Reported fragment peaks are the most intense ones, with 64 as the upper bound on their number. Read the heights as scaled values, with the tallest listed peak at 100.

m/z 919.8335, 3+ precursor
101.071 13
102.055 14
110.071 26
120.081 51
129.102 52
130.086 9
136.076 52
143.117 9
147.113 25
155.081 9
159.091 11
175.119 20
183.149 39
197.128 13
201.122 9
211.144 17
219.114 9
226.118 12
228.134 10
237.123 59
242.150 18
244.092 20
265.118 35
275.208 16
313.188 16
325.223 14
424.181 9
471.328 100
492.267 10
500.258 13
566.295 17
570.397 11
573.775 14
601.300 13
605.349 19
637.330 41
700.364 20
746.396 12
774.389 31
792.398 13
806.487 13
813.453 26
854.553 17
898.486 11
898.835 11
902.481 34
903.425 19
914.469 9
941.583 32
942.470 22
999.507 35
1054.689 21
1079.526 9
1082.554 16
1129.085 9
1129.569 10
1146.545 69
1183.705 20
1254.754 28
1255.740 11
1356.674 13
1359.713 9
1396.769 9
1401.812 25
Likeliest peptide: SRDIEVLEGM(+15.99)PLFAELSGNLVPVKK
Confidence in the match: almost certain
Mods: oxidation on M10
Calculated monoisotopic mass: 2756.4783 Da
Error: +0.2 ppm
Matched intensity: 47%
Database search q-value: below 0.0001
Measured neutral mass: 2756.479 Da
Fragment assignments: 147.113 = y1, 275.208 = y2, 471.328 = y4, 570.397 = y5, 854.553 = y8, 941.583 = y9, 1183.705 = y11, 1254.754 = y12, 1401.812 = y13, 806.487 = y15^2, 601.300 = b5, 700.364 = b6, 813.453 = b7, 999.507 = b9, 500.258 = b9^2, 1146.545 = b10, 573.775 = b10^2, 1356.674 = b12, 129.102 = y1-18, 130.086 = y1-17, 1082.554 = b10-64, 325.223 = int PVK, 102.055 = immonium E, 120.081 = immonium F

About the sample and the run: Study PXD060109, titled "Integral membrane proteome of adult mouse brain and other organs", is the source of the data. The sample material stems from Mus musculus. Recorded for this sample: genotype: wild type; material: lung; extract: integral membrane fraction (carbonate-extracted); time: adult. The enzyme used for digestion was trypsin.